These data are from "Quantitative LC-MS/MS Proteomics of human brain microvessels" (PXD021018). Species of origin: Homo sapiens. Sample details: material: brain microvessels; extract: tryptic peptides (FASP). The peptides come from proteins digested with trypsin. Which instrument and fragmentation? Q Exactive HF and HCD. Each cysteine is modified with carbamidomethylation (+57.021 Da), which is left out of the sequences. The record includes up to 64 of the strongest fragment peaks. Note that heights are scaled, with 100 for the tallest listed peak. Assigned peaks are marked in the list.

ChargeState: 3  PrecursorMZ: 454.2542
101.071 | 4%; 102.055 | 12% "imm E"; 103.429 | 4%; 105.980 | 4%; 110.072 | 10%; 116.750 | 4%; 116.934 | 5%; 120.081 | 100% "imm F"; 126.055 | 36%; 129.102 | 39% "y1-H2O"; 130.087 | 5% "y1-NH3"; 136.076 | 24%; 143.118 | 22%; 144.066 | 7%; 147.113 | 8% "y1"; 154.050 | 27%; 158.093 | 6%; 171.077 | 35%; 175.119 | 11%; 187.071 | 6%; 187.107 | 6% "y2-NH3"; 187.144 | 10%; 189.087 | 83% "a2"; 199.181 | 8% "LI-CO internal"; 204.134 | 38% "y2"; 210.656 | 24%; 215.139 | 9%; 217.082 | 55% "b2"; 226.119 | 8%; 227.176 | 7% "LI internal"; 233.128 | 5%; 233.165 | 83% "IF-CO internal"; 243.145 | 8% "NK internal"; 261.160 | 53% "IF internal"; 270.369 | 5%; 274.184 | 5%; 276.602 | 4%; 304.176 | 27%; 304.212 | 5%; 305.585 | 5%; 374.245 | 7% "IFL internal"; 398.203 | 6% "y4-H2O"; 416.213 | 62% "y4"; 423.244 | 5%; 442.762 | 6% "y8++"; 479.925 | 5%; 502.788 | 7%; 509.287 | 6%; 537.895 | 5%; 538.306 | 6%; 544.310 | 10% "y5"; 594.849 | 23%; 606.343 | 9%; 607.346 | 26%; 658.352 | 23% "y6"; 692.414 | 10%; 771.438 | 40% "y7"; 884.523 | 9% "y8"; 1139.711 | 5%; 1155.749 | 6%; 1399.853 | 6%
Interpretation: SEIFLINKPDGK - 0.99
Chemical formula: C62H101N15O19
Error: +0.7 ppm
Backbone bonds with an ion: 8 of 11
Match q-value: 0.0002
Protein match: Atlastin-1 (ATL1, Q8WXF7)
Taxon: Homo sapiens
Observed mass: 1359.741 Da